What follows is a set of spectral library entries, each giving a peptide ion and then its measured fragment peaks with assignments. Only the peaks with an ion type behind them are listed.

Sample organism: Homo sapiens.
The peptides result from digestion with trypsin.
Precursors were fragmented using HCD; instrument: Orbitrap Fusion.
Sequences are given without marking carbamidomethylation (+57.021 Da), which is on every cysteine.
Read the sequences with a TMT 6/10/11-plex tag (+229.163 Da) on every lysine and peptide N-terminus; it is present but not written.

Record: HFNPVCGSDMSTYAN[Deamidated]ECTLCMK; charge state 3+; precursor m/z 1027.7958
104.053 5 imm. M
133.043 7 imm. C(cam)
136.076 13 imm. Y
230.170 24 whole tag
314.673 15 b3 2+
350.135 6 internal YAN[Deamidated]
363.200 20 b4 2+
367.228 17 b1
376.276 51 y1
412.734 9 b5 2+
420.118 21 internal CGSD
486.303 4 a2
492.749 15 b6 2+
507.316 46 y2
514.297 20 b2
521.262 5 b7 2+
600.347 4 a3
613.285 13 b9-H2O 2+
616.240 11 internal PVCGSD
622.290 91 b9 2+
628.341 93 b3
667.347 100 y3
687.811 15 b10 2+
722.322 18 b11-H2O 2+
725.394 13 b4
731.330 6 b11 2+
772.846 19 b12-H2O 2+
780.431 47 y4
796.467 18 a5
824.462 89 b5
854.876 5 b13-NH3 2+
881.479 53 y5
984.493 25 b6
1020.940 6 b16 2+
1041.511 52 b7
1128.550 7 b8
1152.546 9 y7-H2O
1170.552 29 y7
1243.571 36 b9
1285.579 50 y8
1356.616 47 y9
1374.615 15 b10
1443.635 5 b11-H2O
1461.648 8 b11
1519.678 18 y10
1544.681 8 b12-H2O
1562.690 5 b12
1620.730 9 y11
1707.751 7 y12
1708.757 8 y12 isotope
Assignment confidence: near certain, 99%